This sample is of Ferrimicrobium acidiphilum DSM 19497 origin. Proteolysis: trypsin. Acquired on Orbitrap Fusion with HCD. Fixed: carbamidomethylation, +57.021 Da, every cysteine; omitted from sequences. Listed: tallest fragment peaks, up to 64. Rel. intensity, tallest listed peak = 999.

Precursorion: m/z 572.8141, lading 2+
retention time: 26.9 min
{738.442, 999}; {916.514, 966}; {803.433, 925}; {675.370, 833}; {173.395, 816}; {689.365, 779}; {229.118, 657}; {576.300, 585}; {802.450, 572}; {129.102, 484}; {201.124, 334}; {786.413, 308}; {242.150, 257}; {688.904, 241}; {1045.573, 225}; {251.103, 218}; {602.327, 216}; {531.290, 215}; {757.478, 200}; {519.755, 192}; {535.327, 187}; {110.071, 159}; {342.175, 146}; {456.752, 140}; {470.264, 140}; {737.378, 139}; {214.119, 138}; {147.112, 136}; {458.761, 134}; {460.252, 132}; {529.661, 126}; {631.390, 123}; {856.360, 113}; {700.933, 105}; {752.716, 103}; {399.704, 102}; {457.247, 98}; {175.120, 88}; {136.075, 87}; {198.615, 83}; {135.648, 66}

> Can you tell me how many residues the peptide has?
Peptide length = 10 residues.

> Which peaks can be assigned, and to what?
| m/z | ion |
|---|---|
| 147.112 | y1+ +K |
| 576.300 | y5+ |
| 675.370 | y6+ +V |
| 803.433 | y7+ +Q |
| 916.514 | y8+ +I |
| 458.761 | y8++ |
| 229.118 | b2+ +VE |
| 470.264 | b4+ +IQ |
| 129.102 | y1-H2O+ |
| 786.413 | y7-NH3+ |
| 201.124 | a2+ |
| 242.150 | internal-IQ |

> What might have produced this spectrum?
VEIQVSDNLK - confident

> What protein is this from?
Redox sensor histidine kinase response regulator DevS (devS, A0A0D8FXT4), residues 306 to 315.

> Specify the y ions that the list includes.
y1, y5, y6, y7 and y8.

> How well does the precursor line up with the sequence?
Error in ppm: +0.1 (calculated m/z 572.8141).